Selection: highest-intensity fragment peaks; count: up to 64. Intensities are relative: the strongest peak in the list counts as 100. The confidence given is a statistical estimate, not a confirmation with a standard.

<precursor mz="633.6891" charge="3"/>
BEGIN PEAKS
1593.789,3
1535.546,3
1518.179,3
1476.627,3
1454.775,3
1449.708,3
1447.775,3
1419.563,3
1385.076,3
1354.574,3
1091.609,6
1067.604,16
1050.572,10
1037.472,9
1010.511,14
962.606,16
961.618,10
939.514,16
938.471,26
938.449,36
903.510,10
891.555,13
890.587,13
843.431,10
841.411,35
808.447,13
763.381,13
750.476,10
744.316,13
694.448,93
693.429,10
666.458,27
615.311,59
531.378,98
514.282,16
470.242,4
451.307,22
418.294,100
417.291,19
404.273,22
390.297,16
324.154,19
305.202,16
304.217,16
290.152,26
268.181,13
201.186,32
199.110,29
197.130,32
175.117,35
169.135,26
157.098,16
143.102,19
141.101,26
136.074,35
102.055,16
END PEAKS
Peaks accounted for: 175.117 = y1; 615.311 = y5; 841.411 = y7; 938.449 = y8; 418.294 = b1; 531.378 = b2; 694.448 = b3; 961.618 = b6; 390.297 = a1; 666.458 = a3; 169.135 = internal-PV-CO; 197.130 = internal-PV; 324.154 = internal-PPE; 102.055 = immonium E; 136.074 = immonium Y
Matches: {"[iTRAQ8plex]-LLYPVAPPEPVEDR": "99%"}
PTMs: an iTRAQ 8-plex tag on the N-terminus; Formula: C81[13C]7H139N20[15N]O25; Share of listed intensity explained: 55%; Bonds covered: 7 of 13; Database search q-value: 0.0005; Source protein: Ras GTPase-activating protein 1 (RASA1, P20936); Precursor neutral mass: 1898.045 Da

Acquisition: Sample source (organism): Homo sapiens. Sample conditions: strain: Calu-3; material: cells. Peptides were produced with trypsin as the protease. Data were collected on TripleTOF 5600.